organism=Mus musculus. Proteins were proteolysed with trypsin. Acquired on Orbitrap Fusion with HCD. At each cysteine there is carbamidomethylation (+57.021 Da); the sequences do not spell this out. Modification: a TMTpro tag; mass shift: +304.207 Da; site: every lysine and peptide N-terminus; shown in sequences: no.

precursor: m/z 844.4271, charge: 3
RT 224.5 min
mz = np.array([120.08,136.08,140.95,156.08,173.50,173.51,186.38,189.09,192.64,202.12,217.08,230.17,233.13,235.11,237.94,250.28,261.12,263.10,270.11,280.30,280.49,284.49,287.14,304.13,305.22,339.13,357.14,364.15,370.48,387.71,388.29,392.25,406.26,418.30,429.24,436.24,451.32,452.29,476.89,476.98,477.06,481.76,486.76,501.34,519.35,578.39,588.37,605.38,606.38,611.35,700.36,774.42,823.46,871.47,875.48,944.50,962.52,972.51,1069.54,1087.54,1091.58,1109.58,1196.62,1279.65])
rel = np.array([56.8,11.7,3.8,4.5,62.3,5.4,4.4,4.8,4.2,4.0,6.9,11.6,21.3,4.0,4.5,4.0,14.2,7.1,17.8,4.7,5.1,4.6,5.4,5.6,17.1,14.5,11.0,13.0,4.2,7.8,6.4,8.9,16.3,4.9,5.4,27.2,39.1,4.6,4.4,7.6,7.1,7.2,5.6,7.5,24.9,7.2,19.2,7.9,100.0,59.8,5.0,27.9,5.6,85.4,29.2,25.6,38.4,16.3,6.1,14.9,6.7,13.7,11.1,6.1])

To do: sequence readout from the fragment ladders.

For precursor m/z 844.4271 and charge 3+: neutral mass 2530.259 Da.

Starting from water plus a proton (19.018), the y series reads from the C-terminus:
y1 451.32: +432.30 = K(+304.21)
y2 611.35: +160.03 = C(+57.02)
y3 774.42: +163.07 = Y
y4 871.47: +97.05 = P
y5 972.51: +101.04 = T
y6 1087.54: +115.03 = D
Last y ion to whole peptide (MH+): 1443.73 = unidentified residues

The b ions, taken from the N-terminus, build up from a proton (1.007):
b1 406.26: +405.25 = T with the terminal +304.21
b2 519.35: +113.09 = L/I
b3 606.38: +87.03 = S
b 875.48: +269.10 = unidentified residues
b 962.52: +87.04 = S
b 1109.58: +147.06 = F
b 1196.62: +87.04 = S

From b 1196.62, y 1087.54 and the neutral mass: 248.11 = a gap (could be F + T, in either order)

Together the steps give TLS<269.10>SFS<248.11>DTPYCK, with each open stretch written as its mass. I and L are not distinguished.

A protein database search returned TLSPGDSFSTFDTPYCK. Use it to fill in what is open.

Gap 269.10 -> PGD (269.101)
Gap 248.11 -> TF (248.116)
The peptide's calculated mass is 2530.255 Da.

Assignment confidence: 99%
Fragment ions: {"y1+ +K": 451.32, "y2+ +C": 611.35, "y3+ +Y": 774.42, "y3++": 387.71, "y4+ +P": 871.47, "y4++": 436.24, "y5+ +T": 972.51, "y5++": 486.76, "y6+ +D": 1087.54, "b1+ +T": 406.26, "b2+ +L": 519.35, "b3+ +S": 606.38, "b6+ +PGD": 875.48, "b7+ +S": 962.52, "b8+ +F": 1109.58, "b9+ +S": 1196.62, "y6-H2O+": 1069.54, "b2-H2O+": 501.34, "b3-H2O+": 588.37, "b7-H2O+": 944.50, "b8-H2O+": 1091.58, "b10-H2O+": 1279.65, "a3+": 578.39, "internal ST": 189.09, "internal DT": 217.08, "internal PY-CO": 233.13, "internal SF": 235.11, "internal PY": 261.12, "internal FD": 263.10, "internal PGD": 270.11, "internal SPGD": 357.14, "internal TFD": 364.15, "imm(F)": 120.08, "imm(Y)": 136.08, "whole tag": 305.22}